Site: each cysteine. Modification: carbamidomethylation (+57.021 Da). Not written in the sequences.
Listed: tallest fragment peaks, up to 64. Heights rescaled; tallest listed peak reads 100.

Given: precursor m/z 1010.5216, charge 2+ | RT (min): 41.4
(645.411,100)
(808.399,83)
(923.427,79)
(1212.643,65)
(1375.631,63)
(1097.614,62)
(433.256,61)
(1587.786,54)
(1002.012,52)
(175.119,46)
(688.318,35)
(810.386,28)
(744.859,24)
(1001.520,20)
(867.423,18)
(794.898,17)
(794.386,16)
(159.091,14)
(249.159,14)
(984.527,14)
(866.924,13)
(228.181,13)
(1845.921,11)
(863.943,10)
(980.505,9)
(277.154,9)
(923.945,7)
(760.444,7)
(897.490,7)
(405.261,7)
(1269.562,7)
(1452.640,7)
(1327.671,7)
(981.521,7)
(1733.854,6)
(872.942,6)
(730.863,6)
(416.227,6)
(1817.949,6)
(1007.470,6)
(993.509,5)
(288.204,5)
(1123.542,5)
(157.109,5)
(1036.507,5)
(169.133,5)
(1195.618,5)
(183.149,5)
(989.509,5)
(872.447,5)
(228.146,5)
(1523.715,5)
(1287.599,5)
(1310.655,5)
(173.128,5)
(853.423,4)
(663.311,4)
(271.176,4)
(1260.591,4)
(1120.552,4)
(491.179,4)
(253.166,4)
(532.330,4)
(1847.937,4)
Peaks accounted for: 175.12 [y1]; 288.20 [y2]; 532.33 [y4]; 645.41 [y5]; 760.44 [y6]; 897.49 [y7]; 984.53 [y8]; 1097.61 [y9]; 1212.64 [y10]; 1327.67 [y11]; 1587.79 [y13]; 872.45 [y14^2]; 277.15 [b2]; 433.26 [b3]; 808.40 [b6]; 923.43 [b7]; 1036.51 [b8]; 1123.54 [b9]; 1260.59 [b10]; 1375.63 [b11]; 688.32 [b11^2]; 744.86 [b12^2]; 810.39 [b13^2]; 866.92 [b14^2]; 1845.92 [b15]; 157.11 [y1-H2O]; 271.18 [y2-NH3]; 1195.62 [y10-NH3]; 1310.66 [y11-NH3]; 416.23 [b3-NH3]; 249.16 [a2]; 405.26 [a3]; 1001.52 [parent-H2O^2]; 1002.01 [parent-NH3^2]; 491.18 [int PYDD]; 867.42 [b14^2 13C]; 872.94 [y14^2 13C]
Match: YLRPYDDISHDLMLLR, probability 99%
PTMs: none
Explained intensity: 83%
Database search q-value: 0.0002
Protein's organism: Equus caballus
Observed mass: 2019.029 Da

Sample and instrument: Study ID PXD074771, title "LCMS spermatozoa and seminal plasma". Derived from Equus caballus. Recorded for this sample: material: seminal plasma. For digestion, trypsin was used. The peptide ions were fragmented by HCD; the mass spectrometer was Q Exactive HF.